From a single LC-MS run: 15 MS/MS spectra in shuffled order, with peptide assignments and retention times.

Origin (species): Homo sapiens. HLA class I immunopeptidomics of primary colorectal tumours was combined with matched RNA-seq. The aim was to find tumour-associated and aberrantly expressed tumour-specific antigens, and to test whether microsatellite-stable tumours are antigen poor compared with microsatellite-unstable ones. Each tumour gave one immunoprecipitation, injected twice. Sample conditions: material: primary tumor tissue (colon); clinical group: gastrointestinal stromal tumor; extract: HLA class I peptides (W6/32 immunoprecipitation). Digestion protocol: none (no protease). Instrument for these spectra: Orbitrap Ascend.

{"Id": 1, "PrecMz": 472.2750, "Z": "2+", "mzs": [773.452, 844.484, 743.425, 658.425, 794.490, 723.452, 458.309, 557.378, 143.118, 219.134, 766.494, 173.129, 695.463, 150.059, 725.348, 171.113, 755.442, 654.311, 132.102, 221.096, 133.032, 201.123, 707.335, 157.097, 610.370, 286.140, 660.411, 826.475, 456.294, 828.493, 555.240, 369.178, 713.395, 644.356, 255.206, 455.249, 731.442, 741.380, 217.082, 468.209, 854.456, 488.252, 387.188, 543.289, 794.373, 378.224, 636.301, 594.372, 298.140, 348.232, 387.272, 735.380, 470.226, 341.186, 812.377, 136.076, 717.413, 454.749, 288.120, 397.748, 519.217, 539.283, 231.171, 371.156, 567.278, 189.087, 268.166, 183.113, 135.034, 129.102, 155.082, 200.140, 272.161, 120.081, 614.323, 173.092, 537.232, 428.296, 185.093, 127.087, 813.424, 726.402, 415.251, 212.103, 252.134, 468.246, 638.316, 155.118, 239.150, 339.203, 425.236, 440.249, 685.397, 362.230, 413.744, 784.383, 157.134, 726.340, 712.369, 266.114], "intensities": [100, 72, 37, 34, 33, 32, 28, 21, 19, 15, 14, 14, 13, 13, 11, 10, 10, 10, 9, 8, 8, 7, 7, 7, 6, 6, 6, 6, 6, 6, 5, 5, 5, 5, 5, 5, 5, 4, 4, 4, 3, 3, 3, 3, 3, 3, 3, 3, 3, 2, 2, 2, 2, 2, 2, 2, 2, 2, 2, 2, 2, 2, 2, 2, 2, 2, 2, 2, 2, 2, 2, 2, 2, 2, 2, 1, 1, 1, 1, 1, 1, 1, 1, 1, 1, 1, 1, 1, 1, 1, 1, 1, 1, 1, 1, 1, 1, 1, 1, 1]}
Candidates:
* VTVRPGLAM (high)
Interpreted peaks: y1 = 150.059, a2 = 173.129, b2-H2O = 183.113, b2 = 201.123, y2 = 221.096, int PGL = 268.166, int PGLA = 339.203, b7++ = 362.230, b8++ = 397.748, a4 = 428.296, b4 = 456.294, y5 = 488.252, b6 = 610.370, y6 = 644.356, b7 = 723.452, y7-NH3 = 726.402, y7 = 743.425, a8 = 766.494, b8 = 794.490
Probably co-isolated: VADTVARVL (2+, m/z 472.28): y1 = 132.102, b2 = 171.113, y2 = 231.171, b3 = 286.140, b4 = 387.188, y3 = 387.272, y4 = 458.309, y5 = 557.378, y6 = 658.425, b7 = 713.395, y7 = 773.452
RT: 59.1 min

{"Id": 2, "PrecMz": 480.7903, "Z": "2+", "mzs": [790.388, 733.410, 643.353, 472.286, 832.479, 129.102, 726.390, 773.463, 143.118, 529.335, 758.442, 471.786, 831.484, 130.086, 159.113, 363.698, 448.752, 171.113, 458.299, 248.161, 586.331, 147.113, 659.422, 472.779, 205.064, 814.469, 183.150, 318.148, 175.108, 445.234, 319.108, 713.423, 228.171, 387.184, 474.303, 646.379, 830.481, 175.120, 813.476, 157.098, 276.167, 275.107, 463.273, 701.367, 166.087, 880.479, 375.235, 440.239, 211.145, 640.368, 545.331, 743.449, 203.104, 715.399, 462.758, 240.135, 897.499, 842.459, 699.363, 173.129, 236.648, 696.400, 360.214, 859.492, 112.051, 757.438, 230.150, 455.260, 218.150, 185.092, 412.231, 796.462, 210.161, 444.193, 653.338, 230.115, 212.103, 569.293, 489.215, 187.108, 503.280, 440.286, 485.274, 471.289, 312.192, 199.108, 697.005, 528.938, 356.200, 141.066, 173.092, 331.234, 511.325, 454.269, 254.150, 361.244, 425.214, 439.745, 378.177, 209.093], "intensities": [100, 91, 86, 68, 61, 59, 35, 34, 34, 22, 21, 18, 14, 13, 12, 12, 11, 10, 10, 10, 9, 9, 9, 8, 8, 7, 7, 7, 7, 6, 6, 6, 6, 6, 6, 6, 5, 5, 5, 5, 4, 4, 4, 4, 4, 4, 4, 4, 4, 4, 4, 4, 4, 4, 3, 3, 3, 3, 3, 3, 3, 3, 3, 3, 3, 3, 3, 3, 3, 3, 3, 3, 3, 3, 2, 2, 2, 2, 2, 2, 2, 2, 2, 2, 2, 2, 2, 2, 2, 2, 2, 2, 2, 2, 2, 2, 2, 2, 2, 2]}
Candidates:
* KVSTSPLTK (high)
Interpreted peaks: y1-H2O = 129.102, y1-NH3 = 130.086, y1 = 147.113, b2-H2O = 210.161, b2-NH3 = 211.145, b2 = 228.171, y2-H2O = 230.150, y2 = 248.161, int PLT = 312.192, y3 = 361.244, y4-H2O = 440.286, y4 = 458.299, prec-H2O++ = 471.786, b5-H2O = 485.274, b5 = 503.280, y5 = 545.331, y6 = 646.379, b7-NH3 = 696.400, b7 = 713.423, y7-H2O = 715.399, y7 = 733.410, b8-H2O = 796.462, b8 = 814.469, y8 = 832.479
Probably co-isolated: AVM[Oxidation]GNPVTR (2+, m/z 480.75): b2 = 171.113, y1 = 175.120, y2 = 276.167, b3 = 318.148, y3 = 375.235, y4 = 472.286, b5 = 489.215, y5 = 586.331, y6 = 643.353, y7 = 790.388
RT: 21.0 min

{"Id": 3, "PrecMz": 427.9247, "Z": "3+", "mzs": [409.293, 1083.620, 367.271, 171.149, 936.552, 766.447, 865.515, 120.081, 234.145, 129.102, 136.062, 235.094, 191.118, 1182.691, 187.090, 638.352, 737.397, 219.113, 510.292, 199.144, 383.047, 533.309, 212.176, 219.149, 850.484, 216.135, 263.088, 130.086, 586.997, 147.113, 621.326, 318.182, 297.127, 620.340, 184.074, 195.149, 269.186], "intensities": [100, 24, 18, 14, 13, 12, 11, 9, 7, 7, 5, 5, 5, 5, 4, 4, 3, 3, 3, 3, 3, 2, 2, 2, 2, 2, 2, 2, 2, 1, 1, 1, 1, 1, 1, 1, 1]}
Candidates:
* VVFAVKQYISK (high)
Interpreted peaks: immonium F = 120.081, y1-H2O = 129.102, y1-NH3 = 130.086, y1 = 147.113, a2 = 171.149, int FA-CO = 191.118, b2 = 199.144, y2-H2O = 216.135, int FA = 219.113, y2 = 234.145, int VFA = 318.182, y4 = 510.292, y9-H2O++ = 533.309, y5-H2O = 620.340, y5-NH3 = 621.326, y5 = 638.352, y6 = 766.447, y7 = 865.515, y8 = 936.552, y9 = 1083.620, y10 = 1182.691
RT: 69.3 min

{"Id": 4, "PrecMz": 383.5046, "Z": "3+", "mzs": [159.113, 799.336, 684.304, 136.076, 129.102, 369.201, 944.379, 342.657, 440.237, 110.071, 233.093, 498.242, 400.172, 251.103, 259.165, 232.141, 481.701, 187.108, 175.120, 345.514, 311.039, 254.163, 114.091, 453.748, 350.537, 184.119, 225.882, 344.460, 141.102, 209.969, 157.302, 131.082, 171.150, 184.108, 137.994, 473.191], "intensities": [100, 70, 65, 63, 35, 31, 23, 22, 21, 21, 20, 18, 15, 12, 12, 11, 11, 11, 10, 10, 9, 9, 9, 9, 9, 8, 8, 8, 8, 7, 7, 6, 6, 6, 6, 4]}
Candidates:
* SVYDGEEHGR (high)
Interpreted peaks: immonium H = 110.071, immonium Y = 136.076, a2 = 159.113, y1 = 175.120, b2 = 187.108, y2 = 232.141, y6++ = 342.657, y3 = 369.201, y7++ = 400.172, y8-NH3++ = 473.191, y8++ = 481.701, y4 = 498.242, y6 = 684.304, y7 = 799.336, y8-H2O = 944.379
RT: 19.2 min

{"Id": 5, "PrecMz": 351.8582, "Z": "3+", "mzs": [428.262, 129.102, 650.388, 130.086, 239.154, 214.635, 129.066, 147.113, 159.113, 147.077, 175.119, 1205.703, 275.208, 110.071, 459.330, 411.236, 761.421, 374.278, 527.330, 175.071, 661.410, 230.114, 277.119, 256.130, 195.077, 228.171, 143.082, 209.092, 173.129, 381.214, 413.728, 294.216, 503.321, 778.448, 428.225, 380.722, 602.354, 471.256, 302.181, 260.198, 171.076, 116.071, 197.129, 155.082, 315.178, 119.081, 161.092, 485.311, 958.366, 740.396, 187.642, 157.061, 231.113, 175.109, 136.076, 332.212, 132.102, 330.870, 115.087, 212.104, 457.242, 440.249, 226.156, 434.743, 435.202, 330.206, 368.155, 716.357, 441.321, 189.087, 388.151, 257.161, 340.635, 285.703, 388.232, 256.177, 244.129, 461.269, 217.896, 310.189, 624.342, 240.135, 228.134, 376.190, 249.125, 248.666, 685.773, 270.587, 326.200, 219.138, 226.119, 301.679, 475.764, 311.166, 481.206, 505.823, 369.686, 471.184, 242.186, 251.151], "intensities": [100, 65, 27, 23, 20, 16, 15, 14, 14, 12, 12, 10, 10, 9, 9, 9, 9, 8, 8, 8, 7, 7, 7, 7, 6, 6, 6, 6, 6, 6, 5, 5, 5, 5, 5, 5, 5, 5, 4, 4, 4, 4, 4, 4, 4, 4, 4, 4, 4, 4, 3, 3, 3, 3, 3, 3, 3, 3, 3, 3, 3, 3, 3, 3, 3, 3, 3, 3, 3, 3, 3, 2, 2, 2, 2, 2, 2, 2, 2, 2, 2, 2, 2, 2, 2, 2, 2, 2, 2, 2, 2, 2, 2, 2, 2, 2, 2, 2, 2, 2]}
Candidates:
* SSTQFEVKK (high)
Interpreted peaks: y1-H2O = 129.102, y1-NH3 = 130.086, a2 = 147.077, y1 = 147.113, b2-H2O = 157.061, b2 = 175.071, y3++ = 187.642, y2 = 275.208, y3 = 374.278, int FEV = 376.190, y6-H2O++ = 380.722, y6-NH3++ = 381.214, y7++ = 440.249, y4-H2O = 485.311, y4 = 503.321, y5 = 650.388, y6-NH3 = 761.421, y6 = 778.448
RT: 23.7 min

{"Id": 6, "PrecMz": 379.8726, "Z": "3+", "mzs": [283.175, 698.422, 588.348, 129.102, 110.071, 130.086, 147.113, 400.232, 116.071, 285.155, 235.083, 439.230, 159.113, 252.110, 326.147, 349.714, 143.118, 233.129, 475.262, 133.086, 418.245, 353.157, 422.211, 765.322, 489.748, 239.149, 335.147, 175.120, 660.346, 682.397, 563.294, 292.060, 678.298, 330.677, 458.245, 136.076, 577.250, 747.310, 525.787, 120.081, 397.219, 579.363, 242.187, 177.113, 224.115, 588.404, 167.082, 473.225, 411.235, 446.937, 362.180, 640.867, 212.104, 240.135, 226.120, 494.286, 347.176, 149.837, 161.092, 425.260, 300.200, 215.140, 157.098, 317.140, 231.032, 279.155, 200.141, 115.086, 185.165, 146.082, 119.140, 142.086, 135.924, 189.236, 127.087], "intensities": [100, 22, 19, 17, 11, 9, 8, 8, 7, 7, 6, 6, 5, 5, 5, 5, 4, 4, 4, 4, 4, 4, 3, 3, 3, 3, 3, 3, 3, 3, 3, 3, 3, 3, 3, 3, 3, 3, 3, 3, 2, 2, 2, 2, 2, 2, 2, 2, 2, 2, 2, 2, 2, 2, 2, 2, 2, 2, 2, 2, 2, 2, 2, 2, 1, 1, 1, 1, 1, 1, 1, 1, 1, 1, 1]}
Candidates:
* STNHPNNLLK (high)
Interpreted peaks: immonium H = 110.071, y1-H2O = 129.102, y1-NH3 = 130.086, y1 = 147.113, a2 = 161.092, y2-H2O = 242.187, b6-H2O++ = 317.140, b6++ = 326.147, int TNH-H2O = 335.147, y6++ = 349.714, int TNH = 353.157, y7++ = 418.245, int PNNL = 439.230, y8++ = 475.262, y9++ = 525.787, y6 = 698.422, b7-H2O = 747.310, b7 = 765.322
RT: 25.7 min

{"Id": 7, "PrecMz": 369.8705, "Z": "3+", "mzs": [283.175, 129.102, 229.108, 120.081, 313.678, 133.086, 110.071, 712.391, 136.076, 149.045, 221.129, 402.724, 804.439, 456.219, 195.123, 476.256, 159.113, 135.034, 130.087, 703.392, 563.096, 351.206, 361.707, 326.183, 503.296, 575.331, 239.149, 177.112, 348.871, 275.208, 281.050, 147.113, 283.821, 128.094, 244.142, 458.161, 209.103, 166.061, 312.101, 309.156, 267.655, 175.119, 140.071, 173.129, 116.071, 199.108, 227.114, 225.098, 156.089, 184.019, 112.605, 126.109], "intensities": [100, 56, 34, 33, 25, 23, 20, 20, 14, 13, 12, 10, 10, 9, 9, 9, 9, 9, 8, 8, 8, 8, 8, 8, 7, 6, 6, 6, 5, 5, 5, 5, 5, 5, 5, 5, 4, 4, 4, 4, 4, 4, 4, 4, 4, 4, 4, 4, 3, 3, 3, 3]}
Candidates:
* GVFTQYHKK (high)
Interpreted peaks: immonium H = 110.071, immonium F = 120.081, a2 = 129.102, y1-NH3 = 130.087, immonium Y = 136.076, y1 = 147.113, y2 = 275.208, y6++ = 402.724, y7++ = 476.256, y4 = 575.331, y5 = 703.392, y6 = 804.439
RT: 26.1 min

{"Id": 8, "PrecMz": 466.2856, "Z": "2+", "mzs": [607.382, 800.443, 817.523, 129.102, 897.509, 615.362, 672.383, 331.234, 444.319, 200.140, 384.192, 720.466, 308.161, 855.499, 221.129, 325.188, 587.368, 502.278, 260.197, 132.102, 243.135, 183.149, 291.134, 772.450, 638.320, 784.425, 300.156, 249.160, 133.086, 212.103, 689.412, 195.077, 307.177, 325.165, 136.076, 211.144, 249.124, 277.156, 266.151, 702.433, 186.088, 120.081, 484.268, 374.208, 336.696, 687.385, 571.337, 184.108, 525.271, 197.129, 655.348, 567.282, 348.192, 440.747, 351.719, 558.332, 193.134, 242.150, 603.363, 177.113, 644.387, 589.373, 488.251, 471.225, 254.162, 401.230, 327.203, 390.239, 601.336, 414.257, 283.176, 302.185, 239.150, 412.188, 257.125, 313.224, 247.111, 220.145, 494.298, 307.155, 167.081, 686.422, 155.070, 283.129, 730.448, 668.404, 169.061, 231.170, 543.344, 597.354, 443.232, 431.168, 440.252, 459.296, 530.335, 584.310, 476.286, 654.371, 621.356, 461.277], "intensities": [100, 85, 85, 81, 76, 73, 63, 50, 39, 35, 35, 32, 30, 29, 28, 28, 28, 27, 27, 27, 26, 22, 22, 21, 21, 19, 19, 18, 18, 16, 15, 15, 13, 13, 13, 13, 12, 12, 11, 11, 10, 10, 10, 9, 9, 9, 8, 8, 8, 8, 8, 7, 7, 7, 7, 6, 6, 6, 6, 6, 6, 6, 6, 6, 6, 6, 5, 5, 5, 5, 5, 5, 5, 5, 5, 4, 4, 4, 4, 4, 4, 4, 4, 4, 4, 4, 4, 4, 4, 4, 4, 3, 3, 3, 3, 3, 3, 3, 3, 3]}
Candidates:
* NPLYLAKL (high)
Interpreted peaks: y1 = 132.102, immonium Y = 136.076, a2 = 184.108, b2-NH3 = 195.077, b2 = 212.103, y2 = 260.197, b3-H2O = 307.177, b3-NH3 = 308.161, y3-H2O = 313.224, b3 = 325.188, y3 = 331.234, int YLA = 348.192, int PLY = 374.208, int LYL = 390.239, y4 = 444.319, int LYLA = 461.277, b4-NH3 = 471.225, int YLAK = 476.286, b4 = 488.251, int PLYLA = 558.332, b5-NH3 = 584.310, b5 = 601.336, y5 = 607.382, b6-NH3 = 655.348, int PLYLAK = 686.422, y6 = 720.466, y7 = 817.523
RT: 84.0 min

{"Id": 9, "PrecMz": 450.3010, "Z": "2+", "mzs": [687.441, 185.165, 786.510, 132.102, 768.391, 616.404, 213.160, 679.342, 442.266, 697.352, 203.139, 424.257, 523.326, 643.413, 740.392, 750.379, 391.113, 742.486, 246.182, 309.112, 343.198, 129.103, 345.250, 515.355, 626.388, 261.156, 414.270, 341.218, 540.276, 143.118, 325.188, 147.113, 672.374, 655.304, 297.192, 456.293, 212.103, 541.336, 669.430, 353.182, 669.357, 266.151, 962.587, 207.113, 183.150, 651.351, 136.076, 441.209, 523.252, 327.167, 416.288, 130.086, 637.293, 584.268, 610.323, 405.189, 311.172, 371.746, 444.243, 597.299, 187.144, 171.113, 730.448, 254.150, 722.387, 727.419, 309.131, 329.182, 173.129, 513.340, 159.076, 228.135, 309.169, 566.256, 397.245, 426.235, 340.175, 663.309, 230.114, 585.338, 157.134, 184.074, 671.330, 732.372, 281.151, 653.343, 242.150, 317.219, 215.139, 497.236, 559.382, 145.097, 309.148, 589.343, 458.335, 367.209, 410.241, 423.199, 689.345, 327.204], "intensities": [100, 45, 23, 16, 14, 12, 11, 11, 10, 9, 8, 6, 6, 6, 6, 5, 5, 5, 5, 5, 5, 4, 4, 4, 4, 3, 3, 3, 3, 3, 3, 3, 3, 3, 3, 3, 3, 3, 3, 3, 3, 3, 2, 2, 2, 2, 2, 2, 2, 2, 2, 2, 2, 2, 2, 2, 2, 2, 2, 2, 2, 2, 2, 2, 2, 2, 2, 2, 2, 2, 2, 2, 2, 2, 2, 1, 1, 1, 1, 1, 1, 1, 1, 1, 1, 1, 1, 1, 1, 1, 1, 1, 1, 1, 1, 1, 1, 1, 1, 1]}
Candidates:
* IVAGTIVVK (high)
Interpreted peaks: y1-H2O = 129.103, y1-NH3 = 130.086, int VA-CO = 143.118, y1 = 147.113, int GT = 159.076, int VA = 171.113, a2 = 185.165, int TI-CO = 187.144, int AGT-H2O = 212.103, b2 = 213.160, int TI = 215.139, int VAG = 228.135, int AGT = 230.114, y2 = 246.182, int VAGT = 329.182, b4 = 341.218, int AGTI = 343.198, y3 = 345.250, a5 = 414.270, b5-H2O = 424.257, b5 = 442.266, y4 = 458.335, y5 = 559.382, y6 = 616.404, y7-H2O = 669.430, y7 = 687.441, y8 = 786.510
RT: 50.6 min

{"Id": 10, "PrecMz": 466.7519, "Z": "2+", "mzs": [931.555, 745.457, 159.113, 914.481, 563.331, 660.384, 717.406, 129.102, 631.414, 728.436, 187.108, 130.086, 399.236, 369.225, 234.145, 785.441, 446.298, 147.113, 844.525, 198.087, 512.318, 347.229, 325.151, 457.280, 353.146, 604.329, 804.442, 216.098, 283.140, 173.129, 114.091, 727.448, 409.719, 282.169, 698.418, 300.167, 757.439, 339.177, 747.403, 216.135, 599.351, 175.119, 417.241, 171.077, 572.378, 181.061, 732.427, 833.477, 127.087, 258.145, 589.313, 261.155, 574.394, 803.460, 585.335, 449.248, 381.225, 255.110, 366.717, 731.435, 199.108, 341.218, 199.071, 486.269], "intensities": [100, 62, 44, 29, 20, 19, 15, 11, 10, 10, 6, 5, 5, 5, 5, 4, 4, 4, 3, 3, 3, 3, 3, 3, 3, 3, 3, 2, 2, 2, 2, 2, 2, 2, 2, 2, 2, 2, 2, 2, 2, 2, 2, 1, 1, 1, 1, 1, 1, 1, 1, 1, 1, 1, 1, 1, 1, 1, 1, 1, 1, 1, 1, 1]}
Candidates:
* QSGPPPPPR (high)
Interpreted peaks: y1 = 175.119, b2-H2O = 198.087, b2-NH3 = 199.071, b2 = 216.098, b3-H2O = 255.110, y5++ = 282.169, b4-NH3 = 353.146, y3 = 369.225, y4-NH3 = 449.248, y5 = 563.331, y6 = 660.384, y7 = 717.406, y8 = 804.442
Probably co-isolated: SVNGKVLSK (2+, m/z 466.28): y1 = 147.113, b2 = 187.108, y2 = 234.145, y3 = 347.229, y4 = 446.298, b5 = 486.269, y5 = 574.394, b6 = 585.335, y6 = 631.414, b7 = 698.418, y7 = 745.457, y8 = 844.525
RT: 18.9 min

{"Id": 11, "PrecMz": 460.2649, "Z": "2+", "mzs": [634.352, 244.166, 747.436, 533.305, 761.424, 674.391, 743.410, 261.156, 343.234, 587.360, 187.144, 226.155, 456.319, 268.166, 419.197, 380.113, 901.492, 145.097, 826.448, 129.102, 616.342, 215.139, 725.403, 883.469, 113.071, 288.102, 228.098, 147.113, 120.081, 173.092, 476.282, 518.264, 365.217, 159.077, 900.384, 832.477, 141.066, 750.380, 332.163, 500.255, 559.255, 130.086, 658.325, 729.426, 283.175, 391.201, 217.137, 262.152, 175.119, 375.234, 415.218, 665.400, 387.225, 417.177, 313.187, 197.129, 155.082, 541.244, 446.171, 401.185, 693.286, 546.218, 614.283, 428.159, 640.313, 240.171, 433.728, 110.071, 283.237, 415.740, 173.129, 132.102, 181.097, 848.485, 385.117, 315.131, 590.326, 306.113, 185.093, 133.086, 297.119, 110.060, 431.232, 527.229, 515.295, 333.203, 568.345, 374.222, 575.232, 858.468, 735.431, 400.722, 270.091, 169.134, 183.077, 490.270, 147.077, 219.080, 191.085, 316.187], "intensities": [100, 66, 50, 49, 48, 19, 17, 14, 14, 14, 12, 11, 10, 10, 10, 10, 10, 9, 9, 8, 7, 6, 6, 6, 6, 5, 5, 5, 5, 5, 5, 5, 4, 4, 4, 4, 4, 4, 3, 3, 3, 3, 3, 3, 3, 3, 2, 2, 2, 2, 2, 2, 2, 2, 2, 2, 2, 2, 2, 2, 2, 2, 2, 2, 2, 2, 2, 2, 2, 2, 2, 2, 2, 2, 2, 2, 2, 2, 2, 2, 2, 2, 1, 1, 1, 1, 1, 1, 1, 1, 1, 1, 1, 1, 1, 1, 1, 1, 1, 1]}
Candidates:
* ATITGTLSR (high)
Interpreted peaks: a2 = 145.097, b2-H2O = 155.082, b2 = 173.092, y1 = 175.119, y2 = 262.152, b3-H2O = 268.166, int TIT = 316.187, y7-H2O++ = 365.217, y7++ = 374.222, y3 = 375.234, b4 = 387.225, y8-H2O++ = 415.740, y4 = 476.282, y5-H2O = 515.295, y5 = 533.305, y6-H2O = 616.342, y6 = 634.352, y7-H2O = 729.426, y7 = 747.436, y8 = 848.485
Probably co-isolated: GTSSMIVPK (2+, m/z 460.25): y1 = 147.113, b2 = 159.077, y2 = 244.166, y3 = 343.234, y4 = 456.319, y5 = 587.360, y6 = 674.391, y7 = 761.424
RT: 39.2 min

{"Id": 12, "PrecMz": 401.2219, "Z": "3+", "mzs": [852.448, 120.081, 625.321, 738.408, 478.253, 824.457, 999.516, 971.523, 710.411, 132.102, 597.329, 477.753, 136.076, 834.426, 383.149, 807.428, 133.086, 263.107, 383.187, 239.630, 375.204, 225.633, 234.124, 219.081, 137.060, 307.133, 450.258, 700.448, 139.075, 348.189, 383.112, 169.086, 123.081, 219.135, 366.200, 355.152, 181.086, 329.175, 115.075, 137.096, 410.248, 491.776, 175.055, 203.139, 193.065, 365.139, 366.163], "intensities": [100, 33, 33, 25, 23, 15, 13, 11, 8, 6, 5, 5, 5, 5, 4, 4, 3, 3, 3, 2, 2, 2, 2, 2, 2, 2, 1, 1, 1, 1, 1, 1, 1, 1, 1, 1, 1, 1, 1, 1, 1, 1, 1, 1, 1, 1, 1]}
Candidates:
* RPSHFLNFAL (high)
Interpreted peaks: immonium F = 120.081, y1 = 132.102, y2 = 203.139, b4++ = 239.630, int FLN = 375.204, a4 = 450.258, b4 = 478.253, a5 = 597.329, b5 = 625.321, a6 = 710.411, b6 = 738.408, a7 = 824.457, b7 = 852.448, a8 = 971.523, b8 = 999.516
RT: 96.0 min

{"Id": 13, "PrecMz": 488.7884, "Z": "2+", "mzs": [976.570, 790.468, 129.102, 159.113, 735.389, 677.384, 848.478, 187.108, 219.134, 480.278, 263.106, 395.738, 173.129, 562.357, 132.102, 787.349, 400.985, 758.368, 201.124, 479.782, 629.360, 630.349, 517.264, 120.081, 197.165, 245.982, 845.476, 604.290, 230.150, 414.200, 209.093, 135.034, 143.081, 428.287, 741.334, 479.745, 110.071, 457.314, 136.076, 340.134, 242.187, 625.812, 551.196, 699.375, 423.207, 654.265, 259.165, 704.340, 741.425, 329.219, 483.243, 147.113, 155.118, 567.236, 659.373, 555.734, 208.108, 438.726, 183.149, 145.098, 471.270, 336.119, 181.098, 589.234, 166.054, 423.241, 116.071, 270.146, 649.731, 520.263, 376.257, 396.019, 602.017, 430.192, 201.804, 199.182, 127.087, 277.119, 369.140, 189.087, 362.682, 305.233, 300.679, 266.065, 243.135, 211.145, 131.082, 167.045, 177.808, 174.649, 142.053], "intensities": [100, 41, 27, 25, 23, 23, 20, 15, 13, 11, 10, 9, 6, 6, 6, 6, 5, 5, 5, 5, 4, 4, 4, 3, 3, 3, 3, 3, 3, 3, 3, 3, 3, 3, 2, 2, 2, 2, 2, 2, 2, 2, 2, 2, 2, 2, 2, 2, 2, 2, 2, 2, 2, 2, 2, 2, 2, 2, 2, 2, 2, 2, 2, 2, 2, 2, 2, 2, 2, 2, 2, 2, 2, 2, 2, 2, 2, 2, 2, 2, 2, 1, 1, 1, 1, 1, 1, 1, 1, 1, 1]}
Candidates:
* KLSKVSDSL (high)
Interpreted peaks: y1 = 132.102, y2-H2O = 201.124, y2 = 219.134, b2 = 242.187, b3 = 329.219, b8++ = 423.241, b4 = 457.314, prec-H2O++ = 479.782, prec-NH3++ = 480.278, y5 = 520.263, y6-H2O = 630.349, y7 = 735.389, b8 = 845.476, y8 = 848.478, prec = 976.570
RT: 35.3 min

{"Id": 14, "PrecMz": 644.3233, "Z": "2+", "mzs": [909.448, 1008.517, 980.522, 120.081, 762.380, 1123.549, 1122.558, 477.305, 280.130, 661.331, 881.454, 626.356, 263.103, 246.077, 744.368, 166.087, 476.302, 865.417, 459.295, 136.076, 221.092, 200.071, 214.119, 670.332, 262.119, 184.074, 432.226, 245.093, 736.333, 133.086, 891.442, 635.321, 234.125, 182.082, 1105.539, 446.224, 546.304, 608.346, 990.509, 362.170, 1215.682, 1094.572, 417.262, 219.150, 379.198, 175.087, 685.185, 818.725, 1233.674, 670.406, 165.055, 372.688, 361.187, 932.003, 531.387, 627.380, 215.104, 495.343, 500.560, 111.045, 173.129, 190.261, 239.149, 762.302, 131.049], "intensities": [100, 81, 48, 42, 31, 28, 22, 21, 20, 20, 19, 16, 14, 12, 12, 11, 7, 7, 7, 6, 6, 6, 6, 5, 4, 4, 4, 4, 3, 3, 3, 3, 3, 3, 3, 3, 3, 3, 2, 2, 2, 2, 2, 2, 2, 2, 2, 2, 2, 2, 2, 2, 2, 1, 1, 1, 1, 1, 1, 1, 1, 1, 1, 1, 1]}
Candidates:
* RLFEDTFVNF (high)
Interpreted peaks: immonium F = 120.081, y1 = 166.087, int VN = 214.119, y2-H2O = 262.119, y2-NH3 = 263.103, y2 = 280.130, y3-H2O = 361.187, y3-NH3 = 362.170, b6-H2O++ = 372.688, y3 = 379.198, b3 = 417.262, b7-H2O++ = 446.224, b4 = 546.304, prec-H2O++ = 635.321, b5 = 661.331, b6-H2O = 744.368, b6 = 762.380, a7 = 881.454, b7-H2O = 891.442, b7 = 909.448, a8 = 980.522, b8-H2O = 990.509, b8 = 1008.517, a9 = 1094.572, b9-NH3 = 1105.539, b9 = 1122.558
RT: 111.3 min

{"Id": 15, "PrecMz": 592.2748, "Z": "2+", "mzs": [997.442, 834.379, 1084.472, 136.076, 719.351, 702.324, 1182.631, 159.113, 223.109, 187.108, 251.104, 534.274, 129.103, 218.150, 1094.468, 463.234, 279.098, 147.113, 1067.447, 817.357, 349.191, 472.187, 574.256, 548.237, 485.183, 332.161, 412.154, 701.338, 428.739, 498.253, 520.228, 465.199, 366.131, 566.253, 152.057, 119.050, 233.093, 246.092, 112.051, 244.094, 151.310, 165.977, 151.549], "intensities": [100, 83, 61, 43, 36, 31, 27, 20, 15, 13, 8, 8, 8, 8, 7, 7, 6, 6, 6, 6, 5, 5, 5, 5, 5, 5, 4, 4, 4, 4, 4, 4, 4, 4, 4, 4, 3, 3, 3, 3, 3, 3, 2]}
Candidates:
* VSYDQGANMAK (high)
Interpreted peaks: y1-H2O = 129.103, immonium Y = 136.076, y1 = 147.113, a2 = 159.113, b2 = 187.108, y2 = 218.150, int SY-CO = 223.109, int SY-H2O = 233.093, int DQ = 244.094, int NM = 246.092, int SY = 251.104, int YD = 279.098, b3-H2O = 332.161, y3 = 349.191, int SYD = 366.131, y4 = 463.234, b4 = 465.199, y5 = 534.274, y7-NH3 = 702.324, y7 = 719.351, b8-H2O = 817.357, y8 = 834.379, y9 = 997.442, y10-NH3 = 1067.447, y10 = 1084.472
RT: 33.5 min